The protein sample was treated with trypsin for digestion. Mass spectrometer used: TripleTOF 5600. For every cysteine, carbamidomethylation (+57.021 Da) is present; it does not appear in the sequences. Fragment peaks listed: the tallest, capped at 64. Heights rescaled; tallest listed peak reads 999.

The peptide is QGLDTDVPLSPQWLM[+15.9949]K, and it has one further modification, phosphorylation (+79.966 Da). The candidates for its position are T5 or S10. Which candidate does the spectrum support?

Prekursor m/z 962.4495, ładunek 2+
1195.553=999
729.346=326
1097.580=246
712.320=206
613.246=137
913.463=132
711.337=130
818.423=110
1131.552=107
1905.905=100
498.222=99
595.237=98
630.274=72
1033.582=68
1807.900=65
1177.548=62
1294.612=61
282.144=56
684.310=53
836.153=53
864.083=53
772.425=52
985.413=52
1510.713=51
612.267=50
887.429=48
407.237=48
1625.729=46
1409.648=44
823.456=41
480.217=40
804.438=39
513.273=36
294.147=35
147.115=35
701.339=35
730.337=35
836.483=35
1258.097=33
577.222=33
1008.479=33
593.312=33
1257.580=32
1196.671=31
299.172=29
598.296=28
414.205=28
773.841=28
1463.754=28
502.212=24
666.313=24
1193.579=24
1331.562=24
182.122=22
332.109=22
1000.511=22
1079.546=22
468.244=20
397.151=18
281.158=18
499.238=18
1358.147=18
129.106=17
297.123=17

The location is S10: QGLDTDVPLS[+79.9663]PQWLM[+15.9949]K. The modification must be on S10, not on T5, to fit b6 at 630.274, b7 at 729.346 and y9 at 1195.553.

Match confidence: firm
Peak identities: 147.12 [y1], 281.16 [b3-H2O], 282.14 [b3-NH3], 294.15 [y2], 299.17 [b3], 332.11 [int DTD], 407.24 [y3], 414.21 [b4], 498.22 [b5-NH3], 593.31 [y4], 612.27 [b6-H2O], 613.25 [b6-NH3], 630.27 [b6], 711.34 [b7-H2O], 712.32 [b7-NH3], 729.35 [b7], 818.42 [y6], 887.43 [y7-H3PO4], 913.46 [precursor-H3PO4^2], 985.41 [y7], 1000.51 [y8-H3PO4], 1097.58 [y9-H3PO4], 1177.55 [y9-H2O], 1195.55 [y9], 1196.67 [y10-H3PO4], 1294.61 [y10], 1331.56 [b12], 1409.65 [y11], 1510.71 [y12], 1625.73 [y13]